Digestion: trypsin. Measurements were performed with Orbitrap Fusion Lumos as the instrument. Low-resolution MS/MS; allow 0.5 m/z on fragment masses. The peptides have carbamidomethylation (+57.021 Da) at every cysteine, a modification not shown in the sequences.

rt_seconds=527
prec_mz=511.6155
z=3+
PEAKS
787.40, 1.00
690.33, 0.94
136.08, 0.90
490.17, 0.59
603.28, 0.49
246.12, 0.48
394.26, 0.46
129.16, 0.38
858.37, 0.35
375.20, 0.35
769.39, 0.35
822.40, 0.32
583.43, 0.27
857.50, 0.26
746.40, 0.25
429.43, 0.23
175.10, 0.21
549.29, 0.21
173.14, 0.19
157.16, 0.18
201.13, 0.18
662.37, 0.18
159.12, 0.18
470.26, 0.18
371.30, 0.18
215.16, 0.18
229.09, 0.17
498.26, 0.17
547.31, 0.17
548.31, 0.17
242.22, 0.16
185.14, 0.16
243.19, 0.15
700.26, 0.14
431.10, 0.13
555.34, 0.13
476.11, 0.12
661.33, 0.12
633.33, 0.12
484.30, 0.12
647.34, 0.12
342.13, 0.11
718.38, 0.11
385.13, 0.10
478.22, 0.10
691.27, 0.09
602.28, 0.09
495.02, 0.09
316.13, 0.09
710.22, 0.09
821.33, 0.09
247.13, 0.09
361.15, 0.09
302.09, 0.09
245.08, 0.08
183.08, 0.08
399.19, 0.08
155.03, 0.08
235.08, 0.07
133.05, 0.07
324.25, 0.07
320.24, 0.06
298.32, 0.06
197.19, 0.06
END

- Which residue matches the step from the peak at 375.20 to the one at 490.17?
  The observed gap, 114.97, agrees with the residue mass of aspartate (D), 115.03.

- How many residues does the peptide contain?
  13 residues long.

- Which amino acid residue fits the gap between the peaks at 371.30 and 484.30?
  Observed difference: 113.00. Matching residue: leucine or isoleucine (L/I). Residue mass: 113.08.

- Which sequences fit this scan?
  LKEIVYPSIDEAR (confidence 99%)

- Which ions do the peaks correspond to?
  787.40 = y7 | 690.33 = y6 | 136.08 = imm Y | 490.17 = y4 | 603.28 = y5 | 246.12 = y2 | 394.26 = y7++ | 375.20 = y3 | 583.43 = b5 | 746.40 = b6 | 175.10 = y1 | 371.30 = b3 | 229.09 = y2-NH3 | 242.22 = b2 | 555.34 = a5 | 484.30 = b4 | 691.27 = y6 isotope

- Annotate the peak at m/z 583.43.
  m/z 583.43: b5, the first 5 residues (LKEIV), charge 1+.

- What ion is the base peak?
  The ion y7 accounts for m/z 787.40: the last 7 residues (PSIDEAR), charge 1+.

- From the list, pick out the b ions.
  b2, b3, b4, b5 and b6.

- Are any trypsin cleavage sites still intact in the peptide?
  The peptide has 1, after K2.